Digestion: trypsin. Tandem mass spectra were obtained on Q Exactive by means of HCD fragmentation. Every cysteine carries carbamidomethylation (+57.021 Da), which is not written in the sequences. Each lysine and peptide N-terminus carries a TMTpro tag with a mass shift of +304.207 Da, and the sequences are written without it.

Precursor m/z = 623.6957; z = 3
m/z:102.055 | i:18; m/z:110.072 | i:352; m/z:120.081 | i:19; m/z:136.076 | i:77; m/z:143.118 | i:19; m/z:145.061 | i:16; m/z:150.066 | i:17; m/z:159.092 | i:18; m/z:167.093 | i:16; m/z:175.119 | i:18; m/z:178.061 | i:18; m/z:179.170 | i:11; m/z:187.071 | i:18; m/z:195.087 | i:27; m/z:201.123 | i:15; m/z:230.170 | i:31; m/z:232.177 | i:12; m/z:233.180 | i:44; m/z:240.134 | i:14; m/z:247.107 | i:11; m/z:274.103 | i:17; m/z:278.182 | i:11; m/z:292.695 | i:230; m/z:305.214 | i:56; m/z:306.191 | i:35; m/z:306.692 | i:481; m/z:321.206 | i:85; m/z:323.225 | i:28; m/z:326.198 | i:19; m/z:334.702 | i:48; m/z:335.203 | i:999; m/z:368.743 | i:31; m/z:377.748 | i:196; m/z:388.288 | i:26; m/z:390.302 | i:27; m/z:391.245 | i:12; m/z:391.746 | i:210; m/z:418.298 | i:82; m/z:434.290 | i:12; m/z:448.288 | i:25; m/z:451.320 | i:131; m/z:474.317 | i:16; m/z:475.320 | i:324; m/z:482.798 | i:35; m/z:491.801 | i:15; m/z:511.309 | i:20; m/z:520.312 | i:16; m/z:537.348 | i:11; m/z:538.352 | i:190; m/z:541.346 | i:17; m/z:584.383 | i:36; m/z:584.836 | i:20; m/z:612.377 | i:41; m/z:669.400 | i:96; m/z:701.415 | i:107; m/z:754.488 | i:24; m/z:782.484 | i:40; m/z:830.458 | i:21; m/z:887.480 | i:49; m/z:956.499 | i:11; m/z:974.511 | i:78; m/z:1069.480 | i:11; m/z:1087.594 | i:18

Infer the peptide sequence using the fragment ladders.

The precursor ion at m/z 623.6957 carries charge 3+, so its neutral mass is 1868.065 Da.

y ladder as read from the C-terminus, with water plus a proton (19.018) as the base:
y1 451.320: +432.302 = K(+304.21)
y2 538.352: +87.032 = S
y3 701.415: +163.063 = Y
y4 830.458: +129.043 = E
y5 887.480: +57.022 = G
y6 974.511: +87.031 = S
y7 1087.594: +113.083 = L/I
MH+ exceeds the last y ion by 781.48, corresponding to an unresolved gap

b ladder, read from the N-terminal end, beginning with a proton (1.007):
b1 418.298: +417.291 = L/I with the terminal +304.21
b2 475.320: +57.022 = G
b3 612.377: +137.057 = H
b4 669.400: +57.023 = G
b5 782.484: +113.084 = L/I

Sequence matched: LGHGLLSGEYSK (theoretical mass 1868.065 Da). These steps cannot tell L from I.

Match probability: 99%
What each peak is:
imm. E 102.055
imm. H 110.072
imm. Y 136.076
int(SG) 145.061
int(GH-CO) 167.093
int(GE) 187.071
int(GH) 195.087
int(LS) 201.123
int(SGE) 274.103
whole tag 305.214
b3^2+ 306.692
b4-H2O^2+ 326.198
b4^2+ 335.203
a1 390.302
b5^2+ 391.746
b1 418.298
y1-NH3 434.290
b6^2+ 448.288
y1 451.320
b2 475.320
b7-H2O^2+ 482.798
b7^2+ 491.801
b8-H2O^2+ 511.309
b8^2+ 520.312
y2 538.352
a3 584.383
b9^2+ 584.836
b3 612.377
b4 669.400
y3 701.415
a5 754.488
b5 782.484
y4 830.458
y5 887.480
y6-H2O 956.499
y6 974.511
y7 1087.594